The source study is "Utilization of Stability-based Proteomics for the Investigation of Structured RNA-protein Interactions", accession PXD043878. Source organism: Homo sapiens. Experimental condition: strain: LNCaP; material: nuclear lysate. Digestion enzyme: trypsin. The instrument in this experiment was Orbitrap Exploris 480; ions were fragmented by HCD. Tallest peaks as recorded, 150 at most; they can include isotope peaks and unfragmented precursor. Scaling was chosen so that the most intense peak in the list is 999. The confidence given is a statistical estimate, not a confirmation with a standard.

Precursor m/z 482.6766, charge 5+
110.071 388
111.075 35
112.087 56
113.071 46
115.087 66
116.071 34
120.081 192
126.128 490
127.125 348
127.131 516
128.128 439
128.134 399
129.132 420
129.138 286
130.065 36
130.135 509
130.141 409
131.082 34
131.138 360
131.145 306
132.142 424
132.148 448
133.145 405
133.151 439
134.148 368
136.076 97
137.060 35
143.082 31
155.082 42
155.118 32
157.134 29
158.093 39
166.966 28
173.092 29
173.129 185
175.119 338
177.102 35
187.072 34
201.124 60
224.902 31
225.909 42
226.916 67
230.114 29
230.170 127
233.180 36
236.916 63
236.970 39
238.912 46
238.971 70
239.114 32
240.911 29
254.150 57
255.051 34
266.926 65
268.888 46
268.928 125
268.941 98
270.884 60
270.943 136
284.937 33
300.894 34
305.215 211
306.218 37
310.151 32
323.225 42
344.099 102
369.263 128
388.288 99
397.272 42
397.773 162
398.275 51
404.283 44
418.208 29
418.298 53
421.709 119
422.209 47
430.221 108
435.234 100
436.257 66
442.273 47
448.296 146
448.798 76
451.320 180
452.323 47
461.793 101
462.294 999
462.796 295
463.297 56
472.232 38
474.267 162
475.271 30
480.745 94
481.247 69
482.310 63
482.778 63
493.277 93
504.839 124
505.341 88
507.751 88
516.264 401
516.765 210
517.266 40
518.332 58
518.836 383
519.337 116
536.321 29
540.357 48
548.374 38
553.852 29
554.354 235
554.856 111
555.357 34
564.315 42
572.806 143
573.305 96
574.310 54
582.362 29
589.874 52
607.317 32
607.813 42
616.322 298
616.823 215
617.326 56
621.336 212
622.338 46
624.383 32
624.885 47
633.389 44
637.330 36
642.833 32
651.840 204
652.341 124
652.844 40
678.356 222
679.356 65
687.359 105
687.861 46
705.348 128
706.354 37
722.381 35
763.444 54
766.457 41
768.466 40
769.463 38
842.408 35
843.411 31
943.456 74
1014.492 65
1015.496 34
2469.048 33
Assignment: [TMTpro]-K[TMTpro]GEIAASIATHMRPYR - secure
Error: -5.9 ppm | Backbone bonds with an ion: 13 of 15 | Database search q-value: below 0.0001 | Measured neutral mass: 2408.347 Da | Order not shown by the fragments: M12-R13, P14-Y15
Identified fragments:
- 110.071: imm(H)
- 111.075: imm(H) isotope
- 112.087: imm(R-NH3)
- 115.087: int(AA-CO)
- 126.128: tag reporter
- 127.125: tag reporter
- 127.131: tag reporter
- 128.128: tag reporter
- 128.134: tag reporter
- 129.132: tag reporter
- 129.138: tag reporter
- 130.135: tag reporter
- 130.141: tag reporter
- 131.138: tag reporter
- 131.145: tag reporter
- 132.142: tag reporter
- 132.148: tag reporter
- 133.145: tag reporter
- 133.151: tag reporter
- 134.148: tag reporter
- 136.076: imm(Y)
- 143.082: int(AA)
- 155.082: int(AT-H2O)
- 158.093: y(1)-NH3
- 173.092: int(AT)
- 173.129: int(SI-CO)
- 175.119: y(1)
- 187.072: int(GE)
- 201.124: int(SI)
- 230.114: int(AAS)
- 239.114: int(TH)
- 305.215: tag ion
- 306.218: tag ion isotope
- 310.151: int(ATH)
- 369.263: b(1)++
- 397.773: b(2)++
- 398.275: b(2)++ isotope
- 418.208: y(3)-NH3
- 421.709: y(6)-NH3++
- 422.209: y(6)-NH3++ isotope
- 430.221: y(6)++
- 435.234: y(3)
- 462.294: b(3)++
- 462.796: b(3)++ isotope
- 463.297: b(3)++ 2nd isotope
- 472.232: y(7)-NH3++
- 480.745: y(7)++
- 481.247: y(7)++ isotope
- 507.751: y(8)-NH3++
- 516.264: y(8)++
- 516.765: y(8)++ isotope
- 517.266: y(8)++ 2nd isotope
- 518.836: b(4)++
- 519.337: b(4)++ isotope
- 554.354: b(5)++
- 554.856: b(5)++ isotope
- 555.357: b(5)++ 2nd isotope
- 572.806: y(9)++
- 573.305: y(9)++ isotope
- 589.874: b(6)++
- 607.317: y(10)-H2O++
- 607.813: y(10)-NH3++
- 616.322: y(10)++
- 616.823: y(10)++ isotope
- 617.326: y(10)++ 2nd isotope
- 624.383: b(7)-H2O++
- 624.885: b(7)-H2O++ isotope
- 633.389: b(7)++
- 642.833: y(11)-H2O++
- 651.840: y(11)++
- 652.341: y(11)++ isotope
- 652.844: y(11)++ 2nd isotope
- 678.356: y(12)-H2O++
- 687.359: y(12)++
- 687.861: y(12)++ isotope
- 705.348: y(5)-NH3
- 706.354: y(5)-NH3 isotope
- 722.381: y(5)
- 842.408: y(6)-NH3
- 843.411: y(6)-NH3 isotope
- 943.456: y(7)-NH3
- 1014.492: y(8)-NH3
- 1015.496: y(8)-NH3 isotope